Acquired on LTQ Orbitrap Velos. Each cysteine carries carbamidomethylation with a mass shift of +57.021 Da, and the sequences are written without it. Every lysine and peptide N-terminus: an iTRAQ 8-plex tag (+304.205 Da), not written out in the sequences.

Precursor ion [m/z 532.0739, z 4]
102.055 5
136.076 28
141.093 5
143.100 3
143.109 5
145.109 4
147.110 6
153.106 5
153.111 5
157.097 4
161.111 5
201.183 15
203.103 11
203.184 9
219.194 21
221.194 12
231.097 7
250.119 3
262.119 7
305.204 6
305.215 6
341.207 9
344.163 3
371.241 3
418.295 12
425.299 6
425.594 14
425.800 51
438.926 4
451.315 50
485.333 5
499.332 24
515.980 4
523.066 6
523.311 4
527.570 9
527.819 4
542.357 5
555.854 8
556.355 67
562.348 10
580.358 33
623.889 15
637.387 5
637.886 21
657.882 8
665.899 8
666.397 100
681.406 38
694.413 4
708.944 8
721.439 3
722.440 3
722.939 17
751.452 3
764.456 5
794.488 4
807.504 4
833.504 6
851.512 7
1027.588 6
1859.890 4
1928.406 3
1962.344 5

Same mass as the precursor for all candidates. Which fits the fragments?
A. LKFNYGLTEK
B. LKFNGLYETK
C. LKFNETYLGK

Option A: LKFNYGLTEK. b and y ion matches: 13 for A, 8 for B and 5 for C.

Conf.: confident, 99%
Explained peaks: 666.40 b6++; 556.36 b4++; 425.80 b2++; 451.32 y1; 681.41 y3; 580.36 y2; 136.08 imm Y; 499.33 b3++; 637.89 b5++; 722.94 b7++; 418.30 b1; 203.10 internal TE-CO; 562.35 y2-H2O; 527.57 precursor-H2O++++; 341.21 y3++; 657.88 b6-NH3++; 851.51 y5; 262.12 internal FN; 231.10 internal TE; 305.22 intact tag; 833.50 y5-H2O; 764.46 b8-H2O++; 102.06 imm E; 794.49 y4; 694.41 internal KFN; 527.82 precursor-NH3++++